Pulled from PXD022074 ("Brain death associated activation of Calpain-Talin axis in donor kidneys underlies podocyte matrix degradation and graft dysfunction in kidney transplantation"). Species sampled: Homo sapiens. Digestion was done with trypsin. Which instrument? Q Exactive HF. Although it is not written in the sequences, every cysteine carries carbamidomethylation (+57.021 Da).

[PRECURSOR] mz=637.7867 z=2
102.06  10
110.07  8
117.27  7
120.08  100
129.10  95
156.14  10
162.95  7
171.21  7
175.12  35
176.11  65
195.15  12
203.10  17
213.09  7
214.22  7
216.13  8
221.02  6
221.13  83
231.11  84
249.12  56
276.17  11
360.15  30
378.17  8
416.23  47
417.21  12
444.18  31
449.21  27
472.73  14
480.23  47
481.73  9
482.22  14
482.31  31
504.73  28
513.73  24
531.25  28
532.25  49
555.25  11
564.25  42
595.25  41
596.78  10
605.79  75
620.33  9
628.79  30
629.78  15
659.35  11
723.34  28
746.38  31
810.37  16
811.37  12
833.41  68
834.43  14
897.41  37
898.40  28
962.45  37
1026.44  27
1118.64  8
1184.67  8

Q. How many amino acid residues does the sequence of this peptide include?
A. 11 residues long.

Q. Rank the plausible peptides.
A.
* FTESSKDGM(+15.99)TR [firm, 99%]

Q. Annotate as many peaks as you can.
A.
  102.06 E immonium
  120.08 F immonium
  175.12 y1+
  216.13 internal SK
  221.13 a2+
  231.11 b2-H2O+
  249.12 b2+
  276.17 y2+
  360.15 b3-H2O+
  378.17 b3+
  416.23 y4-CH4SO+
  417.21 y8-CH4SO++
  449.21 y8++
  480.23 y4+
  481.73 y9-CH4SO++
  504.73 y9-H2O++
  513.73 y9++
  531.25 y5-CH4SO+
  532.25 y10-CH4SO++
  555.25 y10-H2O++
  564.25 y10++
  595.25 y5+
  605.79 precursor-CH4SO++
  628.79 precursor-H2O++
  659.35 y6-CH4SO+
  723.34 y6+
  746.38 y7-CH4SO+
  810.37 y7+
  833.41 y8-CH4SO+
  897.41 y8+

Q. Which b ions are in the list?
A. b2 and b3.